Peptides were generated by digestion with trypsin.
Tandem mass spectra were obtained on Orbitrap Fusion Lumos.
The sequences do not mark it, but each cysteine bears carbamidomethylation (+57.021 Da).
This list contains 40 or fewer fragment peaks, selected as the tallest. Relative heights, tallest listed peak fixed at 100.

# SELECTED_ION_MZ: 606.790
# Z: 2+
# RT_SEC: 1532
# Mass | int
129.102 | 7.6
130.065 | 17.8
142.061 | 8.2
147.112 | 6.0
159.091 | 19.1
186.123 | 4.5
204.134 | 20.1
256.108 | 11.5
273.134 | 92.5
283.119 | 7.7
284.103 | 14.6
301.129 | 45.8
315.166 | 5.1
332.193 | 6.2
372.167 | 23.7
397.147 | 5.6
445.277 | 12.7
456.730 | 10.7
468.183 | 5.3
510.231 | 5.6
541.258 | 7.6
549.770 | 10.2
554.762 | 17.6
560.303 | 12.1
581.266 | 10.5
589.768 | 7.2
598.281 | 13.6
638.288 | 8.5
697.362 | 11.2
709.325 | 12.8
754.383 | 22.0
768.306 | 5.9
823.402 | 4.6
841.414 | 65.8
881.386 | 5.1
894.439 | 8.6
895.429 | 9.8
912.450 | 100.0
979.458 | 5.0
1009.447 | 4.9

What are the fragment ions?
147.112 y1 +K | 204.134 y2 +G | 332.193 y3 +Q | 445.277 y4 +L | 560.303 y5 +D | 697.362 y6 +H | 754.383 y7 +G | 841.414 y8 +S | 912.450 y9 +A | 456.730 y9²⁺ | 549.770 y10²⁺ +W | 301.129 b2 +NW | 372.167 b3 +A | 768.306 b7 | 881.386 b8 +L | 1009.447 b9 +Q | 129.102 y1-H2O | 186.123 y2-H2O | 315.166 y3-NH3 | 823.402 y8-H2O | 894.439 y9-H2O | 895.429 y9-NH3 | 541.258 y10-NH3²⁺ | 283.119 b2-H2O | 284.103 b2-NH3 | 273.134 a2 | 598.281 precursor-NH3²⁺ | 397.147 int SGHD | 159.091 Imm-W

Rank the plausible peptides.
NWASGHDLQGK (99%)

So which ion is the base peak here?
Peak at m/z 912.450, assigned y9: the last 9 residues (ASGHDLQGK), charge 1+.

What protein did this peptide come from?
NADH dehydrogenase [ubiquinone] 1 alpha subcomplex subunit 7 (NDUFA7, O95182), residues 13 to 23.

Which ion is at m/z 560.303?
Assignment for m/z 560.303: y5, i.e. the last 5 residues (DLQGK), charge 1+.